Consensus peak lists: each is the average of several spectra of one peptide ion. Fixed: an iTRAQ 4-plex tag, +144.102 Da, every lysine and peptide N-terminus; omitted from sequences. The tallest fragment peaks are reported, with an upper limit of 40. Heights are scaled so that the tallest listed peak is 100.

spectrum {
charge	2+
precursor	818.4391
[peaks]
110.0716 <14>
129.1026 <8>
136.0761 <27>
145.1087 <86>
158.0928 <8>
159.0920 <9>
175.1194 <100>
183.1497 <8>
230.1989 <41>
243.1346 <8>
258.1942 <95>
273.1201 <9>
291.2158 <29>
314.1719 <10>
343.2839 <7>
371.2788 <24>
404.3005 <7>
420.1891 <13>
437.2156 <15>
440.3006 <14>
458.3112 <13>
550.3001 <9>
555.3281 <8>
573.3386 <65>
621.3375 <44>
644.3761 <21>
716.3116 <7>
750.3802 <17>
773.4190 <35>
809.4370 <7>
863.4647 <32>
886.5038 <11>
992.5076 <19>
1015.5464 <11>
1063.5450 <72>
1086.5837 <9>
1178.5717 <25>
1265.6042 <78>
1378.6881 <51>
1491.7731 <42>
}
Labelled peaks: [(175.1194, "y1 +R"), (437.2156, "y3 +FD"), (550.3001, "y4 +I"), (621.3375, "y5 +A"), (750.3802, "y6 +E"), (863.4647, "y7 +L"), (992.5076, "y8 +E"), (1063.5450, "y9 +A"), (1178.5717, "y10 +D"), (1265.6042, "y11 +S"), (1378.6881, "y12 +I"), (258.1942, "b1 +L"), (371.2788, "b2 +I"), (458.3112, "b3 +S"), (573.3386, "b4 +D"), (644.3761, "b5 +A"), (773.4190, "b6 +E"), (886.5038, "b7 +L"), (1015.5464, "b8 +E"), (1086.5837, "b9 +A"), (158.0928, "y1-NH3"), (273.1201, "y2-NH3"), (420.1891, "y3-NH3"), (440.3006, "b3-H2O"), (555.3281, "b4-H2O"), (230.1989, "a1"), (343.2839, "a2"), (809.4370, "prec-H2O^2+"), (243.1346, "internal EL"), (314.1719, "internal AEL"), (145.1087, "intact tag")]
Proposed sequence: LISDAELEAIFDR - 99%
Formula: C70[13C]3H118N17[15N]O24
Calculated mass: 1634.8637 Da
Intensity explained: 86%

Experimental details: The biological source of the sample is Plasmodium falciparum. For these spectra the fragmentation method was HCD.